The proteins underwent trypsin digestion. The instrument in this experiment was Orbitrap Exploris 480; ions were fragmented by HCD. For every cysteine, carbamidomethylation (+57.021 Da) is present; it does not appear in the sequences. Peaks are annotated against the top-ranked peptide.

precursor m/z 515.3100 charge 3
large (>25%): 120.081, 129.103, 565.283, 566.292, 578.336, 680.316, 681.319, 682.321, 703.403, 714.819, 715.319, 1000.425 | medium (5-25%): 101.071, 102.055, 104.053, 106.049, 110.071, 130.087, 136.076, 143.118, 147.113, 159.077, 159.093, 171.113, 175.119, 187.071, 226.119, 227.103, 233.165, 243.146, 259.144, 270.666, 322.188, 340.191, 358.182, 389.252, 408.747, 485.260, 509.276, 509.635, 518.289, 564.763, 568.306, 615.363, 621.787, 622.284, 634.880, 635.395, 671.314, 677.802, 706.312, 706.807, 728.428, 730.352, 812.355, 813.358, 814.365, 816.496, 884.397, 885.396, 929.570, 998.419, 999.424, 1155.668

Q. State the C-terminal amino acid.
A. It is lysine (K).

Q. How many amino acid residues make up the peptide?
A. Its length is 13 residues.

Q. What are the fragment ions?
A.
147.113: y1+
518.289: y4+
703.403: y6+
816.496: y7+
408.747: y7++
929.570: y8+
389.252: b3+
728.428: b6+
1155.668: b10+
578.336: b10++
634.880: b11++
129.103: y1-H2O+
130.087: y1-NH3+
259.144: b2-NH3+
509.635: parent-NH3+++
102.055: Imm-E
120.081: Imm-F

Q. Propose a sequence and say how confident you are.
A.
- KFIPEIIGKEIEK - near certain

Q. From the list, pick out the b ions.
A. b3, b6, b10 and b11.

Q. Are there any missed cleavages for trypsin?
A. Cleavage was missed after K1 and K9, for a total of 2.

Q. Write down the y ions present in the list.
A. y1, y4, y6, y7 and y8.